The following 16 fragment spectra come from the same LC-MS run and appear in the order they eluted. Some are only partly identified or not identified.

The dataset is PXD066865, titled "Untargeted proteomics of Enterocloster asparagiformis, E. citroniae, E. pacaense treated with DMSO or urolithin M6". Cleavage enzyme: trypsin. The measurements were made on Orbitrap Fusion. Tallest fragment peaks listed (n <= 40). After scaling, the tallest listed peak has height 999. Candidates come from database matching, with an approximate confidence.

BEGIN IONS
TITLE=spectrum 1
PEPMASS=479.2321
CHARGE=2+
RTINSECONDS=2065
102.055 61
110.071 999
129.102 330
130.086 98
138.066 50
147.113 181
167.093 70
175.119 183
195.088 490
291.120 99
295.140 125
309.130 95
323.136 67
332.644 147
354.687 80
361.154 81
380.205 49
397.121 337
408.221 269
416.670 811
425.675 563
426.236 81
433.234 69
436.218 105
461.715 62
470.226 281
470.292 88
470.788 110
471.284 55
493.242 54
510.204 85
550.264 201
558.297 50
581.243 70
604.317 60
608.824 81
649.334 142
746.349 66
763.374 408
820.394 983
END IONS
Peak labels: 175.119 y(1) | 550.264 y(4) | 649.334 y(5) | 763.374 y(6) | 820.394 y(7) | 195.088 b(2) | 309.130 b(3) | 746.349 y(6)-NH3 | 291.120 b(3)-H2O | 604.317 b(6)-H2O | 167.093 a(2) | 470.226 precursor-H2O++ | 110.071 imm(H)
Best hit: HGNVTLC[+58.0055]R
Posterior probability: 90%

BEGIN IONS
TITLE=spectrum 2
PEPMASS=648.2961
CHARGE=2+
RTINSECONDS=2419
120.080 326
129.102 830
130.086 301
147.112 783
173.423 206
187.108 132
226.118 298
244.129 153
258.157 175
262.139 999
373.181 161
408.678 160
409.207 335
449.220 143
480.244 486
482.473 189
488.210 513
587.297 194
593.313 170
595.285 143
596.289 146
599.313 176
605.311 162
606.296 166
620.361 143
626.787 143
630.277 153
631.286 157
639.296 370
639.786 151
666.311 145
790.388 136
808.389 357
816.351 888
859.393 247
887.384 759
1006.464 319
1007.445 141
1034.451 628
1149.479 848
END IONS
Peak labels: 147.112 y(1) | 262.139 y(2) | 409.207 y(3) | 480.244 y(4) | 666.311 y(6) | 808.389 y(8) | 258.157 b(2) | 373.181 b(3) | 488.210 b(4) | 630.277 b(6) | 816.351 b(8) | 408.678 b(8)++ | 887.384 b(9) | 1034.451 b(10) | 1149.479 b(11) | 129.102 y(1)-H2O | 130.086 y(1)-NH3 | 244.129 y(2)-H2O | 859.393 a(9) | 1006.464 a(10) | 639.296 precursor-H2O++ | 639.786 precursor-NH3++ | 120.080 imm(F)
Best hit: TRDDAAGEAFDK
Posterior probability: 99%
Modifications: none
Bond coverage: 8 of 11

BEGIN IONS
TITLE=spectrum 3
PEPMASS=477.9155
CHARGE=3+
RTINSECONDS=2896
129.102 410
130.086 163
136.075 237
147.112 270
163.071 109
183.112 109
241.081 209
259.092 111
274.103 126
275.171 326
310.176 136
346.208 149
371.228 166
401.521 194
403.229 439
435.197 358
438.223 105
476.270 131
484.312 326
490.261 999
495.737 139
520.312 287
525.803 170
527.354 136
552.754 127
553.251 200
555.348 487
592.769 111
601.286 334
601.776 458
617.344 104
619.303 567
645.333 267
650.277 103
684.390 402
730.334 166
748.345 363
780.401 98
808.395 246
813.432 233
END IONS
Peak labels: 147.112 y(1) | 275.171 y(3) | 346.208 y(4) | 403.229 y(5) | 490.261 y(6) | 619.303 y(7) | 748.345 y(8) | 371.228 b(3) | 484.312 b(4) | 555.348 b(5) | 684.390 b(6) | 813.432 b(7) | 129.102 y(1)-H2O | 130.086 y(1)-NH3 | 730.334 y(8)-H2O | 527.354 a(5) | 241.081 EE-H2O internal | 259.092 EE internal | 274.103 ESG internal
Best hit: KIELAEEESGAGAK
Posterior probability: 99%
Modifications: none
Bond coverage: 10 of 13

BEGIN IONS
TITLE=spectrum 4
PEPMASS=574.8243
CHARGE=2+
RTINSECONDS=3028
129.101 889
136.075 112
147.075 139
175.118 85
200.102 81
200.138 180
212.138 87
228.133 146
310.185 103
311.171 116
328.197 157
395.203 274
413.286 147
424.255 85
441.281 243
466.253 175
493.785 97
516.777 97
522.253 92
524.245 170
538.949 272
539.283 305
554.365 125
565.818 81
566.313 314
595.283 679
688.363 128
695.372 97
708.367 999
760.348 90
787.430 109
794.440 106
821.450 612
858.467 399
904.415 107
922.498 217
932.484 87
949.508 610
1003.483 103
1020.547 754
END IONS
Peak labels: 175.118 y(1) | 395.203 y(3) | 524.245 y(4) | 595.283 y(5) | 708.367 y(6) | 821.450 y(7) | 949.508 y(8) | 1020.547 y(9) | 200.138 b(2) | 328.197 b(3) | 441.281 b(4) | 554.365 b(5) | 932.484 y(8)-NH3 | 466.253 y(8)-H2O++ | 310.185 b(3)-H2O | 311.171 b(3)-NH3 | 424.255 b(4)-NH3 | 413.286 a(4) | 565.818 precursor-H2O++ | 566.313 precursor-NH3++ | 200.102 AQ internal | 136.075 imm(Y)
Best hit: KAQIIAEYGR
Posterior probability: 99%
Modifications: none
Bond coverage: 8 of 9

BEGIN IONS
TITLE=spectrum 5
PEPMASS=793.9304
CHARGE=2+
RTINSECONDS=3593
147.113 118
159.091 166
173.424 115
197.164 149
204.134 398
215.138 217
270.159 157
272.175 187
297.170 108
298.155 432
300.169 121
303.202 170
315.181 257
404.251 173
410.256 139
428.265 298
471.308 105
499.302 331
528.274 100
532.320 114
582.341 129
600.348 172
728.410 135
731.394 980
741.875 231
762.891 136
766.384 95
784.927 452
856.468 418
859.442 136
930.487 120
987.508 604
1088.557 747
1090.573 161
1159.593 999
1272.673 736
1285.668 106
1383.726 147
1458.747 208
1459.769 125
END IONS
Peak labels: 147.113 y(1) | 204.134 y(2) | 303.202 y(3) | 404.251 y(4) | 731.394 y(7) | 859.442 y(8) | 930.487 y(9) | 987.508 y(10) | 1088.557 y(11) | 1159.593 y(12) | 1272.673 y(13) | 1458.747 y(14) | 315.181 b(2) | 428.265 b(3) | 499.302 b(4) | 600.348 b(5) | 728.410 b(7) | 856.468 b(8) | 1383.726 b(13) | 297.170 b(2)-H2O | 298.155 b(2)-NH3 | 410.256 b(3)-H2O | 582.341 b(5)-H2O | 471.308 a(4) | 784.927 precursor-H2O++ | 272.175 WL-CO internal | 300.169 WL internal | 159.091 imm(W)
Best hit: KWLATGAQPTETVGK
Posterior probability: 65%
Next best: KWIATGAQPTETVGK (35%)

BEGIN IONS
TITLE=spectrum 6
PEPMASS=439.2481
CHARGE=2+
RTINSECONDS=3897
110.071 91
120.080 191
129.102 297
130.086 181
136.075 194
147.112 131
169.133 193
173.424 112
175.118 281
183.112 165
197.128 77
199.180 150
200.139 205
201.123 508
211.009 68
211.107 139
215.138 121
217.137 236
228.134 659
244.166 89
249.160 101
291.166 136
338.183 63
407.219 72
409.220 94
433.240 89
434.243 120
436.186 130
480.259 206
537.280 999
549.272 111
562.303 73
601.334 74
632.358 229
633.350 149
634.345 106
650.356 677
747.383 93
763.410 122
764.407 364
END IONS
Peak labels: 175.118 y(1) | 338.183 y(2) | 409.220 y(3) | 480.259 y(4) | 537.280 y(5) | 650.356 y(6) | 764.407 y(7) | 228.134 b(2) | 747.383 y(7)-NH3 | 211.107 b(2)-NH3 | 200.139 a(2) | 136.075 imm(Y)
Best hit: INIGAAYR
Posterior probability: 99%
Modifications: none
Bond coverage: 7 of 7

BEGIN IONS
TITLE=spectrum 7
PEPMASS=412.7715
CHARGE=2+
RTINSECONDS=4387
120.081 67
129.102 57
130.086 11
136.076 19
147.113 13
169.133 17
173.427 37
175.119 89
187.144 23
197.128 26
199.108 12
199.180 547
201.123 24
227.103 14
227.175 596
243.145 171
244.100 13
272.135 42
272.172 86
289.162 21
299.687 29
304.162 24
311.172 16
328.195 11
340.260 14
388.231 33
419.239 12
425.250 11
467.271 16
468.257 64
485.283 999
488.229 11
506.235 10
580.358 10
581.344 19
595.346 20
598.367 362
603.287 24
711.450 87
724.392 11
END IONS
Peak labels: 175.119 y(1) | 289.162 y(2) | 388.231 y(3) | 485.283 y(4) | 243.145 y(4)++ | 598.367 y(5) | 299.687 y(5)++ | 711.450 y(6) | 227.175 b(2) | 340.260 b(3) | 272.135 y(2)-NH3 | 467.271 y(4)-H2O | 468.257 y(4)-NH3 | 581.344 y(5)-NH3 | 199.180 a(2) | 169.133 PV-CO internal | 197.128 PV internal | 311.172 PVN internal
Best hit: ILIPVNR
Posterior probability: 90%
Next best: LIIPVNR (10%)
Modifications: none
Bond coverage: 6 of 6

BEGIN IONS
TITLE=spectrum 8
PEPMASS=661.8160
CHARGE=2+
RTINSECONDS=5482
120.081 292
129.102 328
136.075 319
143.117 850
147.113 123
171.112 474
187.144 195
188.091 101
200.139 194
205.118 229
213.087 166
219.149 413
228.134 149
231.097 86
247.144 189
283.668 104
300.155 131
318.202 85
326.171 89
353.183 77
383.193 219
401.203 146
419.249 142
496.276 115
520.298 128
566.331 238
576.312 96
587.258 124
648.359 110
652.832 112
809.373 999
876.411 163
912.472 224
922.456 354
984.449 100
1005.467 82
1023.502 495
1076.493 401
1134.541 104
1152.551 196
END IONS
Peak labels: 147.113 y(1) | 876.411 y(7) | 1076.493 y(9) | 247.144 b(2) | 129.102 y(1)-H2O | 219.149 a(2) | 120.081 imm(F)
Best hit: FVAEAEDWEVK
Posterior probability: 90%
Modifications: none
Bond coverage: 3 of 10

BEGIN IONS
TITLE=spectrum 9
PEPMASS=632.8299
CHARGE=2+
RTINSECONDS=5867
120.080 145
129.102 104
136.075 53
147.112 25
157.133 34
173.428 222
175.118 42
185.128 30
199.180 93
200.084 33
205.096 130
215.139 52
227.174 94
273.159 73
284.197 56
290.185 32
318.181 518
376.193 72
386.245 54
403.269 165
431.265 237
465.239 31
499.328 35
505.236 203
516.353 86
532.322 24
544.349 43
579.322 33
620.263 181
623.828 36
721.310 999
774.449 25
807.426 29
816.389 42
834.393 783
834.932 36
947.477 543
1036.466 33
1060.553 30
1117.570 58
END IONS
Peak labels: 175.118 y(1) | 376.193 y(3) | 505.236 y(4) | 620.263 y(5) | 721.310 y(6) | 834.393 y(7) | 947.477 y(8) | 1060.553 y(9) | 205.096 b(2) | 318.181 b(3) | 431.265 b(4) | 544.349 b(5) | 816.389 y(7)-H2O | 465.239 y(8)-H2O++ | 290.185 a(3) | 403.269 a(4) | 516.353 a(5) | 623.828 precursor-H2O++ | 199.180 IL-CO internal | 215.139 IT internal | 227.174 IL internal | 284.197 GIL internal | 120.080 imm(F)
Best hit: FGILITDESNR
Posterior probability: 99%
Modifications: none
Bond coverage: 8 of 10

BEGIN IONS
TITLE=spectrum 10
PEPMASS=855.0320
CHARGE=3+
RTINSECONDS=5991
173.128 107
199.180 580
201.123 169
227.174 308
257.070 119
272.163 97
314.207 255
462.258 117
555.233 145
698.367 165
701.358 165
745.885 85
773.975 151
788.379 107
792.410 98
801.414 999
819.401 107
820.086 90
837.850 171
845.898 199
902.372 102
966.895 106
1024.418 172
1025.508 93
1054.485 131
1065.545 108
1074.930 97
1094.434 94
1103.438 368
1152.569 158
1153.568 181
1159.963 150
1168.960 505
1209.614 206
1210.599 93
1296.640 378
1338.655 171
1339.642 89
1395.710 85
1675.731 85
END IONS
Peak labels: 462.258 y(4) | 788.379 y(6) | 1054.485 y(8) | 837.850 y(14)++ | 902.372 y(15)++ | 966.895 y(16)++ | 1074.930 y(18)++ | 1103.438 y(19)++ | 1168.960 y(20)++ | 227.174 b(2) | 1094.434 y(19)-H2O++ | 1159.963 y(20)-H2O++ | 199.180 a(2)
Best hit: LIMGTDEEC[+58.0055]GSSDIEHYYSVEK
Posterior probability: 90%

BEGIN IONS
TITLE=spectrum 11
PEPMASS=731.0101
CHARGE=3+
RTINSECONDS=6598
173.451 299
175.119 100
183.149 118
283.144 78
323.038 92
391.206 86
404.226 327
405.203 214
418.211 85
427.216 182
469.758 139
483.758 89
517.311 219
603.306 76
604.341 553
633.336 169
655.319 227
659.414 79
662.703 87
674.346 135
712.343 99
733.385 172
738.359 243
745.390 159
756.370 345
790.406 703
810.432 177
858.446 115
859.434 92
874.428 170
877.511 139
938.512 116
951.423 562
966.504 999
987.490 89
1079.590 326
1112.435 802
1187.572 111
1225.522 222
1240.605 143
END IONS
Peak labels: 175.119 y(1) | 404.226 y(3) | 517.311 y(4) | 604.341 y(5) | 733.385 y(6) | 790.406 y(7) | 951.423 y(8) | 1112.435 y(9) | 1225.522 y(10) | 655.319 b(6) | 756.370 b(7) | 427.216 b(8)++ | 966.504 b(9) | 483.758 b(9)++ | 1079.590 b(10) | 1240.605 b(11) | 738.359 b(7)-H2O | 418.211 b(8)-H2O++ | 938.512 a(9) | 323.038 C[+58.0055]C[+58.0055] internal
Best hit: AFEHGITPIIC[+58.0055]C[+58.0055]GESLTQR
Posterior probability: 90%

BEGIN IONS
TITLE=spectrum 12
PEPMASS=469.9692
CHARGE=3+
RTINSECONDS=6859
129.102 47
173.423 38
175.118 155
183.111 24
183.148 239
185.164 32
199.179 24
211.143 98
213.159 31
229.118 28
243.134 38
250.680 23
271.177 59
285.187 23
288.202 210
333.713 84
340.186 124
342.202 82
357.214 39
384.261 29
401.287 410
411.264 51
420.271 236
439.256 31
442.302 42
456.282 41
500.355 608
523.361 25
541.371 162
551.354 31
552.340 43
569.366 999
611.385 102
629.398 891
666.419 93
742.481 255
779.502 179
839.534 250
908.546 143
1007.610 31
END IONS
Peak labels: 175.118 y(1) | 288.202 y(2) | 401.287 y(3) | 500.355 y(4) | 250.680 y(4)++ | 629.398 y(5) | 742.481 y(6) | 839.534 y(7) | 420.271 y(7)++ | 357.214 b(3) | 569.366 b(5) | 285.187 b(5)++ | 666.419 b(6) | 333.713 b(6)++ | 779.502 b(7) | 908.546 b(8) | 1007.610 b(9) | 271.177 y(2)-NH3 | 384.261 y(3)-NH3 | 611.385 y(5)-H2O | 411.264 y(7)-H2O++ | 211.143 b(2)-NH3 | 340.186 b(3)-NH3 | 551.354 b(5)-H2O | 552.340 b(5)-NH3 | 541.371 a(5) | 185.164 IV-CO internal | 213.159 IV internal | 229.118 VE internal | 243.134 EI internal | 342.202 VEI internal | 439.256 EIVP internal
Best hit: KVEIVPLEVIIR
Posterior probability: 95%
Modifications: none
Bond coverage: 8 of 11

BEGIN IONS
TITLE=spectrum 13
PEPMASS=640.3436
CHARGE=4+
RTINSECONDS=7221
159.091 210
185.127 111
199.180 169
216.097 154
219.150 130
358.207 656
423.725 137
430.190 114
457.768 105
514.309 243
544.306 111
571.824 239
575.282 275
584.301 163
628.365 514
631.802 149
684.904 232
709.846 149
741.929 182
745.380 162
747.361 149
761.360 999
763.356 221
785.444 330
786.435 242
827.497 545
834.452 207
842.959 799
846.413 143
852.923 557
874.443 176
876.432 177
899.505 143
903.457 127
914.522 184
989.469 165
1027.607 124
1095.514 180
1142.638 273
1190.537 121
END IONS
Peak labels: 358.207 y(3) | 544.306 y(5) | 786.435 y(7) | 914.522 y(8) | 457.768 y(8)++ | 1027.607 y(9) | 514.309 y(9)++ | 1142.638 y(10) | 571.824 y(10)++ | 628.365 y(11)++ | 684.904 y(12)++ | 741.929 y(13)++ | 785.444 y(14)++ | 842.959 y(15)++ | 899.505 y(16)++ | 575.282 b(5) | 761.360 b(6) | 874.443 b(7) | 989.469 b(8) | 1190.537 b(10) | 834.452 y(15)-NH3++ | 430.190 LDSN internal | 159.091 imm(W)
Best hit: KPYGEWLDSNLIDIKELSVPNK
Posterior probability: 99%
Modifications: none
Bond coverage: 13 of 21

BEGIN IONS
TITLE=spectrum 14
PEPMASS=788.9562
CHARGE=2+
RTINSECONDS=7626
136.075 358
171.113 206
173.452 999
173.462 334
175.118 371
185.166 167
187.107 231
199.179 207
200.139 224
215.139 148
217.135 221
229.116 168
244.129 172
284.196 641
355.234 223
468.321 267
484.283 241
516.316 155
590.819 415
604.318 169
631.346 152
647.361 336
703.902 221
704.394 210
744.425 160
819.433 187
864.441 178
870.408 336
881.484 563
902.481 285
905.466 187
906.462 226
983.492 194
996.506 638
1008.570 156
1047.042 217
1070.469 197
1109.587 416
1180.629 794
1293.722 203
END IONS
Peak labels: 175.118 y(1) | 516.316 y(4) | 631.346 y(5) | 744.425 y(6) | 881.484 y(7) | 996.506 y(8) | 1109.587 y(9) | 1180.629 y(10) | 590.819 y(10)++ | 1293.722 y(11) | 647.361 y(11)++ | 703.902 y(12)++ | 171.113 b(2) | 284.196 b(3) | 468.321 b(5) | 229.116 LD internal
Best hit: GLLIALDHIDEVIR
Posterior probability: 99%
Modifications: none
Bond coverage: 10 of 13

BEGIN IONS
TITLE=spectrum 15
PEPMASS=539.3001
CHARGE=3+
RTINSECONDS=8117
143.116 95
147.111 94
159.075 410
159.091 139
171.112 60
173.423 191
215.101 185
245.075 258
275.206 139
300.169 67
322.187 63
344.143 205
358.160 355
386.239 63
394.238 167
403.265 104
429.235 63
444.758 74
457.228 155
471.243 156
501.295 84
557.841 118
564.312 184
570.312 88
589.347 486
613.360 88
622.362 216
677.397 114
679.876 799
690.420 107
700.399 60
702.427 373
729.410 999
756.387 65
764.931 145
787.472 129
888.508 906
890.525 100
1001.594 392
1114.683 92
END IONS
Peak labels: 147.111 y(1) | 275.206 y(2) | 403.265 y(3) | 589.347 y(4) | 702.427 y(5) | 888.508 y(6) | 444.758 y(6)++ | 1001.594 y(7) | 501.295 y(7)++ | 1114.683 y(8) | 557.841 y(8)++ | 622.362 y(9)++ | 679.876 y(10)++ | 729.410 y(11)++ | 764.931 y(12)++ | 159.075 b(2) | 386.239 y(3)-NH3 | 613.360 y(9)-H2O++ | 143.116 AV-CO internal | 171.112 AV internal | 215.101 VD internal | 245.075 DE internal | 300.169 LW internal | 344.143 VDE internal | 358.160 DEL internal | 457.228 VDEL internal | 471.243 DELL internal | 159.091 imm(W)
Best hit: SAVDELLWIWQKK
Posterior probability: 99%
Modifications: none
Bond coverage: 12 of 12

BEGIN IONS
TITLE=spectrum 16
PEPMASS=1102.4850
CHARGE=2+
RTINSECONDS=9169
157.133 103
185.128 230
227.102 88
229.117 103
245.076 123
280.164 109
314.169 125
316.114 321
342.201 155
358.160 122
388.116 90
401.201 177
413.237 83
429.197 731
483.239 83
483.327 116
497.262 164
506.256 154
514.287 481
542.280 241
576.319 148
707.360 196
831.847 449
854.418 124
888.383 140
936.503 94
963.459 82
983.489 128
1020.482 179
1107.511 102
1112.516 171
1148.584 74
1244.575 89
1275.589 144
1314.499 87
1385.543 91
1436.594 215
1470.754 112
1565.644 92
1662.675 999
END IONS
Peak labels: 576.319 y(5) | 707.360 y(6) | 854.418 y(7) | 1112.516 y(9) | 1275.589 y(10) | 1436.594 y(11) | 1565.644 y(12) | 1662.675 y(13) | 831.847 y(13)++ | 888.383 y(14)++ | 185.128 b(2) | 314.169 b(3) | 429.197 b(4) | 542.280 b(5) | 157.133 a(2) | 401.201 a(4) | 514.287 a(5) | 227.102 PE internal | 229.117 DL internal | 245.076 ED internal | 316.114 AED internal | 358.160 EDL internal | 388.116 PEC[+58.0055] internal
Best hit: LAEDLPEC[+58.0055]YEEFMNLAMK
Posterior probability: 90%